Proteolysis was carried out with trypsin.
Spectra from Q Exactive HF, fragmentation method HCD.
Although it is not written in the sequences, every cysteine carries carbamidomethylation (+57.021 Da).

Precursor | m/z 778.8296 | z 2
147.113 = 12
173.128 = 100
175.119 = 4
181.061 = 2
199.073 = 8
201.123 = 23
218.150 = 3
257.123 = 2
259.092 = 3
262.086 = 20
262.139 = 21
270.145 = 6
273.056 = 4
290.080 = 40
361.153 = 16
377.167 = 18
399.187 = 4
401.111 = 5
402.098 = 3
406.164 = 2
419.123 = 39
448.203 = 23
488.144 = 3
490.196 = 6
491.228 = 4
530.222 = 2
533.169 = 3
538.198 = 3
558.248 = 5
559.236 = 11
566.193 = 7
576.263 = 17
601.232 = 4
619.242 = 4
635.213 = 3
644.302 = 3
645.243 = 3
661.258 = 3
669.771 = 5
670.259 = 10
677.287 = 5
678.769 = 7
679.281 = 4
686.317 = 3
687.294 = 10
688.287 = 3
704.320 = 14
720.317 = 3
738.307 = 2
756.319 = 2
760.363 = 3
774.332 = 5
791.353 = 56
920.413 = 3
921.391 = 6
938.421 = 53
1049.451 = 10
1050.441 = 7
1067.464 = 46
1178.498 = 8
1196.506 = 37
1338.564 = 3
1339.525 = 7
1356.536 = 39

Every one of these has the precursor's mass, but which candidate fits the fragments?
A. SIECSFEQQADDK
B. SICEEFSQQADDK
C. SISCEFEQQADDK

Candidate B.

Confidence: confident
Identified fragments: 173.128: a2, 791.353: y7, 938.421: y8, 1067.464: y9, 290.080: int(CE), 419.123: int(CEE), 1356.536: y11, 1196.506: y10, 201.123: b2, 448.203: y4, 262.139: y2, 262.086: int(CE-CO), 377.167: y3, 576.263: y5, 361.153: b3, 704.320: y6, 147.113: y1, 559.236: y5-NH3, 1049.451: y9-H2O, 687.294: y6-NH3, 670.259: y11-NH3 2+, 1178.498: y10-H2O, 566.193: int(CEEF), 1050.441: y9-NH3, 678.769: y11 2+, 921.391: y8-NH3, 490.196: b4, 401.111: int(CEE-H2O), 669.771: y11-H2O 2+, 774.332: y7-NH3, 558.248: y5-H2O, 619.242: b5, 601.232: b5-H2O, 491.228: int(FSQQ), 920.413: y8-H2O, 259.092: int(EE), 257.123: int(QQ)